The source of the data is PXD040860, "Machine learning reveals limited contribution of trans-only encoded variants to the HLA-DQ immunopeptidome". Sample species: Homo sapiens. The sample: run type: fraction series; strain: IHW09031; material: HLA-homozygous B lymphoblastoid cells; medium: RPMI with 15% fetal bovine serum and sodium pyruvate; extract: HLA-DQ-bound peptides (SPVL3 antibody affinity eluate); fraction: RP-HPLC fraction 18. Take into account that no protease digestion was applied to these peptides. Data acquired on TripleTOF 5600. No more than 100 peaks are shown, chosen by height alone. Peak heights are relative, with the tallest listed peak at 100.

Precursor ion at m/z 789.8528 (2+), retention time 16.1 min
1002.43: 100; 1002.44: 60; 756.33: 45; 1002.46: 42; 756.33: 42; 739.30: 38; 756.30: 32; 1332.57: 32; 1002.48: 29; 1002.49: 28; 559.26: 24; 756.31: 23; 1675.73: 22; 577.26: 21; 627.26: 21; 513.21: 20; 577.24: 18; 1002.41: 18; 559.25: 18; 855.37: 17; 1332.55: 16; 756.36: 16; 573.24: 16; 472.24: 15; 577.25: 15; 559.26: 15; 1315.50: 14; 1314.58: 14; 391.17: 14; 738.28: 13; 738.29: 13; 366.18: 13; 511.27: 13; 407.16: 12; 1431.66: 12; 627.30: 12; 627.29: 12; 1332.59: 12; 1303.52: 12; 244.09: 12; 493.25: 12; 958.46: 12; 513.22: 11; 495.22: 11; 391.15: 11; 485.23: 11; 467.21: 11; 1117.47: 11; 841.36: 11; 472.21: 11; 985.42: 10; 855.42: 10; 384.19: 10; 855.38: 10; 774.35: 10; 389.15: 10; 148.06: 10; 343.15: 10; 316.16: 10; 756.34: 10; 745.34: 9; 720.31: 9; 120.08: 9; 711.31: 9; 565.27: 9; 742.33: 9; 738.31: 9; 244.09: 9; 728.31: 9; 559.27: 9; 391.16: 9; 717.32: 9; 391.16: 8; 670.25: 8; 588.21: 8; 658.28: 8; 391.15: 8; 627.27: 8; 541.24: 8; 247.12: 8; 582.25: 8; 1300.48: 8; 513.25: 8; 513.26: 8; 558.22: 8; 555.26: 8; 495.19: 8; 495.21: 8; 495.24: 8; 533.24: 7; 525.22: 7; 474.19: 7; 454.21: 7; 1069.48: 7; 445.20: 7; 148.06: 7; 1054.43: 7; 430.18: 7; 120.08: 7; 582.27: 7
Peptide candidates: {"FGADSVPANTENEVE": "99%"}
PTMs: none; Formula: C66H99N17O28; Mass error: +4.1 ppm; Matched intensity: 18%; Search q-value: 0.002; Source protein: Amyloid-beta precursor protein (APP, P05067); Species: Homo sapiens; Observed mass: 1577.691 Da; Stretches of unproven order: F1-A3, S5-V6, P7-A8, T10-E13
Fragment ions:
Imm-F: 120.08
y1: 148.06
y2: 247.12
b4: 391.16
y4-H2O: 472.21
b6-H2O: 559.25
b6: 577.26
y6: 720.31
b8: 745.34
b9-H2O: 841.36
y9-NH3: 985.42
y9: 1002.44
y12: 1303.52
b13-H2O: 1314.58
b13-NH3: 1315.50
b13: 1332.57
b14: 1431.66